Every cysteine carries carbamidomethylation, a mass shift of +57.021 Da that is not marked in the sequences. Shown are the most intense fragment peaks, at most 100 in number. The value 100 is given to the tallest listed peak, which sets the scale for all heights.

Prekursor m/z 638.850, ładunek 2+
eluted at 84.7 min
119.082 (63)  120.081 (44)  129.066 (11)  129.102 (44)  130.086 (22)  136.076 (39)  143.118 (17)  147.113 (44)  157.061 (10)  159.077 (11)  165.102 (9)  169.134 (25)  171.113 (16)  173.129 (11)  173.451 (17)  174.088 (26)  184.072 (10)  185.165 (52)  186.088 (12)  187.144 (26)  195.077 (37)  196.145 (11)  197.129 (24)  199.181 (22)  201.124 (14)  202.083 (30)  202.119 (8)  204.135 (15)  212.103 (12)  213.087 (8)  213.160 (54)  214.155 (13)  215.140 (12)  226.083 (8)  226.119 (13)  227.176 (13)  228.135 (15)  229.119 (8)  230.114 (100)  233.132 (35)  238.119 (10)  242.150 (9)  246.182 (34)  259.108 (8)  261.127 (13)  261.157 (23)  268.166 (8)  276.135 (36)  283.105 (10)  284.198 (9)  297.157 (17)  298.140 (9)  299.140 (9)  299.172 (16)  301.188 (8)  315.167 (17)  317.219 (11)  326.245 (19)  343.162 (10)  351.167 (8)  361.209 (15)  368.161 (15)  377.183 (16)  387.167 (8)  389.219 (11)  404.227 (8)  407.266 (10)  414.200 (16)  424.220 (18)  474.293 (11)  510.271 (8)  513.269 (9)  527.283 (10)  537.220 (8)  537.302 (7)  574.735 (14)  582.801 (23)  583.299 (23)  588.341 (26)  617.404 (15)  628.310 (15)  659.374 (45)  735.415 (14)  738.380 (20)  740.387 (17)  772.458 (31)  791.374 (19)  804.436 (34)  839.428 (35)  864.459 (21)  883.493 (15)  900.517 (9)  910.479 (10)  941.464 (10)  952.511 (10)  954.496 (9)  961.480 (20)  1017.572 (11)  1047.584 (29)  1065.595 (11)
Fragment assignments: 147.113 y1, 246.182 y2, 361.209 y3, 474.293 y4, 588.341 y5, 659.374 y6, 772.458 y7, 900.517 y8, 1047.584 y9, 230.114 b2, 377.183 b3, 129.102 y1-H2O, 130.086 y1-NH3, 883.493 y8-NH3, 212.103 b2-H2O, 213.087 b2-NH3, 202.119 a2, 299.172 internal IAN, 343.162 internal NLD, 389.219 internal FQI, 414.200 internal ANLD, 120.081 imm F
Possible peptides:
* TQFQIANLDVK (prob. 99%)
Formula: C57H93N15O18
Monoisotopic mass: 1275.6823 Da
Explained intensity: 30%
Bond coverage: 9 of 10
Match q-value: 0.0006
Protein match: Acyl-CoA dehydrogenase, C-terminal domain protein (bcd2, D5RDU9)
Species: Fusobacterium nucleatum
Termini: one end was not made by the enzyme

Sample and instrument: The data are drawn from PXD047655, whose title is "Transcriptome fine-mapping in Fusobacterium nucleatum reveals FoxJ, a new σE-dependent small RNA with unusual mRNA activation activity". Sample organism: Fusobacterium nucleatum subsp. nucleatum ATCC 23726. Recorded for this sample: strain: ATCC 23726; material: cells; genome: NZ_CP028109.1. The protease used was trypsin. The measurements used Orbitrap Fusion as the mass spectrometer and HCD for fragmentation.